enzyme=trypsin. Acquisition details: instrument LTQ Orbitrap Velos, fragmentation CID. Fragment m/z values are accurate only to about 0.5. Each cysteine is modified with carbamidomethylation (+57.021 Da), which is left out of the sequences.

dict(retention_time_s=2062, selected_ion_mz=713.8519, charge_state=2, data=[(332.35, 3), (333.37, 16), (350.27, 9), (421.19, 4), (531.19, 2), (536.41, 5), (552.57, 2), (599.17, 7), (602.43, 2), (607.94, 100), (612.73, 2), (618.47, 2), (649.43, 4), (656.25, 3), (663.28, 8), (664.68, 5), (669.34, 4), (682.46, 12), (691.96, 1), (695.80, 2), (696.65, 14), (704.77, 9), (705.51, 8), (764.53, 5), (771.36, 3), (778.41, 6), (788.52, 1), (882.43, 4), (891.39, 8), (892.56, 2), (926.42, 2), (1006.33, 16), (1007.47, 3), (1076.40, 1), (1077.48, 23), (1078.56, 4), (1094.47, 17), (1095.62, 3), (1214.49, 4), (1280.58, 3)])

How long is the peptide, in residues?
The peptide is 12 residues long.

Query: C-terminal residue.
K (lysine).

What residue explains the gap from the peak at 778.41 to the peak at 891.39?
The match is leucine or isoleucine (L/I): gap 112.98, residue mass 113.08.

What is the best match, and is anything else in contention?
VIHADLDTNDWK (0.99)

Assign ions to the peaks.
332.35 b_3-H2O | 333.37 y_2 | 350.27 b_3 | 421.19 b_4 | 536.41 b_5 | 607.94 y_10++ | 649.43 b_6 | 663.28 y_5 | 704.77 p-H2O++ | 764.53 b_7 | 778.41 y_6 | 891.39 y_7 | 892.56 y_7 M+1 | 1006.33 y_8 | 1007.47 y_8 M+1 | 1076.40 b_10-H2O | 1077.48 y_9 | 1078.56 y_9 M+1 | 1094.47 b_10 | 1095.62 b_10 M+1 | 1214.49 y_10 | 1280.58 b_11